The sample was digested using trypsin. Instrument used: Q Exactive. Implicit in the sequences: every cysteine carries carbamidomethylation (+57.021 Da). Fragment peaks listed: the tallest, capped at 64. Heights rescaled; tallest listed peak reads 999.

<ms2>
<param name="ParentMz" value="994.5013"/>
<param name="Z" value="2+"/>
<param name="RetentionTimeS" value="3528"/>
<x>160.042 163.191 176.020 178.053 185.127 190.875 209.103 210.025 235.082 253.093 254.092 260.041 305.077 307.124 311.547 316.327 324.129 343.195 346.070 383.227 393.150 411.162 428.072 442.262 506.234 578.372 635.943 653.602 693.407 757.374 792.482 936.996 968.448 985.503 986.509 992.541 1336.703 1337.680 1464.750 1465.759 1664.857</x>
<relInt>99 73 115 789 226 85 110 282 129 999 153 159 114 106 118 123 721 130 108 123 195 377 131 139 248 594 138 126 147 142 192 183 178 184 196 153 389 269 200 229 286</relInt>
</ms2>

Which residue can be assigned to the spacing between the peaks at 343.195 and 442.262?
Gap of 99.067 observed, consistent with residue mass 99.068 for valine (V).

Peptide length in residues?
Number of residues: 18.

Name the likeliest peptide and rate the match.
DHASIQMNVAEVDK[Label:13C(6)15N(2)]VTGR[Label:13C(6)15N(4)] (99%)

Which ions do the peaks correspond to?
m/z 185.127: y1
m/z 209.103: internal-HA
m/z 235.082: b2-H2O
m/z 253.093: b2
m/z 324.129: b3
m/z 343.195: y3
m/z 393.150: b4-H2O
m/z 411.162: b4
m/z 442.262: y4
m/z 506.234: b5-H2O
m/z 578.372: y5
m/z 693.407: y6
m/z 792.482: y7
m/z 936.996: y17²⁺
m/z 985.503: parent-H2O²⁺
m/z 992.541: y9
m/z 1336.703: y12
m/z 1464.750: y13
m/z 1465.759: y13 isotope
m/z 1664.857: y15

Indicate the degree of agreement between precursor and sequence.
Calculated m/z: 994.5029; error: -1.6 ppm.

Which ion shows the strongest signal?
The peak at m/z 253.093 is the ion b2, which here means the first 2 residues (DH), charge 1+.

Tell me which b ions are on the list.
b2, b3 and b4.

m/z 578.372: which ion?
m/z: 578.372 | Ion: y5 | Description: the last 5 residues (KVTGR), charge 1+